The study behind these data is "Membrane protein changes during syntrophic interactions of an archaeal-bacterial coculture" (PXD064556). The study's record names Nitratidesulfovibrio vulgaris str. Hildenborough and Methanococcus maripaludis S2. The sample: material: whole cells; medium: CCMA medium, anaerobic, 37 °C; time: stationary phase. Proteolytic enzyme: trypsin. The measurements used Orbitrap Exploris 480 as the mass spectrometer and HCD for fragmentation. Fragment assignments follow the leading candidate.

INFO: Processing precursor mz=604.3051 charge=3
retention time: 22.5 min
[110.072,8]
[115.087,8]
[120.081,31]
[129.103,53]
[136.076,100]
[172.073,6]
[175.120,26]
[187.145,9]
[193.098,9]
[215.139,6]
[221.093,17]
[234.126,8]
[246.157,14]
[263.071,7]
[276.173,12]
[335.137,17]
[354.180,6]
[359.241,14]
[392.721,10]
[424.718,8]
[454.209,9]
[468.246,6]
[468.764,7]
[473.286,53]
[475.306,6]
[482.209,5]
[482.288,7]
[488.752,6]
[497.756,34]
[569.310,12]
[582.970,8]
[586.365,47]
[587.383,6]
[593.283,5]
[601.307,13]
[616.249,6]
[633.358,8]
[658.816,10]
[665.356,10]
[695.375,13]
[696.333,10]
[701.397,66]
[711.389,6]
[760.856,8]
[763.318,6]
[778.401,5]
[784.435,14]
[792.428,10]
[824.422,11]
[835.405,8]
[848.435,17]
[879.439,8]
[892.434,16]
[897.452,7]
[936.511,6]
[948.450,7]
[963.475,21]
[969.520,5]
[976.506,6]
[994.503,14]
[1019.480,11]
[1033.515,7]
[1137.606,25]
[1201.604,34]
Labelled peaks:
120.081 imm F
136.076 imm Y
172.073 int GN
175.120 y1
193.098 a2
221.093 b2
246.157 y2
263.071 int M[Oxidation]D
276.173 int FK
335.137 b3
354.180 b6 2+
359.241 y3
392.721 y7-CH4SO 2+
424.718 y7 2+
454.209 a4
473.286 y4
482.209 b4
488.752 y9 2+
569.310 y12-CH4SO 2+
582.970 p-CH4SO 3+
586.365 y5
601.307 y12 2+
633.358 y13-CH4SO 2+
665.356 y13 2+
701.397 y6
778.401 b7
784.435 y7-CH4SO
792.428 y16-CH4SO 2+
824.422 y16 2+
835.405 b8
848.435 y7
892.434 b9
963.475 b10
969.520 y10-CH4SO
1033.515 y10
1137.606 y12-CH4SO
1201.604 y12
What it could be:
* YGNFKPAGGAM[Oxidation]DLNLAR (0.99)
Modified residues: oxidation on M11
Monoisotopic mass: 1809.8832 Da
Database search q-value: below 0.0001
Protein: Coenzyme F420 hydrogenase subunit alpha (fruA, Q6LXG9)
Residues: 276-292
Organism: Methanococcus maripaludis
Measured neutral mass: 1809.893 Da
Stretches of unproven order: none